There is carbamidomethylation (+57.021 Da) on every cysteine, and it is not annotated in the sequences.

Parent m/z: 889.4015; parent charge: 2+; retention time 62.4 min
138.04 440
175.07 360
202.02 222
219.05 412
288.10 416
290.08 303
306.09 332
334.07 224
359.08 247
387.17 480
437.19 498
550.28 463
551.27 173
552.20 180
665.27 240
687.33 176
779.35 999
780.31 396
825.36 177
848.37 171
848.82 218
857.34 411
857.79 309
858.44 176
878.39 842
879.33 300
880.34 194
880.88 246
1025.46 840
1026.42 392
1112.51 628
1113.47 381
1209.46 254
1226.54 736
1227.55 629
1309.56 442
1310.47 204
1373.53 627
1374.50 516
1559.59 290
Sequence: GM[+15.9949]SIM[+15.9949]NSFVNDVFER
Confidence: near certain
Chemical formula: C75H116N20O26S2; Precursor mass error: +4.1 ppm; Matched intensity: 62%; Stretches of unproven order: G1-I4, V12-E14
Fragment ions: y6 at 779.35 | y7 at 878.39 | y8 at 1025.46 | y10 at 1226.54 | y10 13C at 1227.55 | y9 at 1112.51 | y11 at 1373.53 | y11 13C at 1374.50 | b4-H2O at 387.17 | y4 at 550.28 | b12-H2O at 1309.56 | y6 13C at 780.31 | y8 13C at 1026.42 | y1 at 175.07 | y7 13C at 879.33 | y10-NH3 at 1209.46 | y5 at 665.27 | b5 at 552.20 | y11²⁺ at 687.33 | y4 13C at 551.27

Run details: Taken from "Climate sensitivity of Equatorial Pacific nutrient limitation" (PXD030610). The enzyme used for digestion was trypsin. Note that the instrument was Orbitrap Fusion. MS2 resolution: low (0.5 m/z tolerance).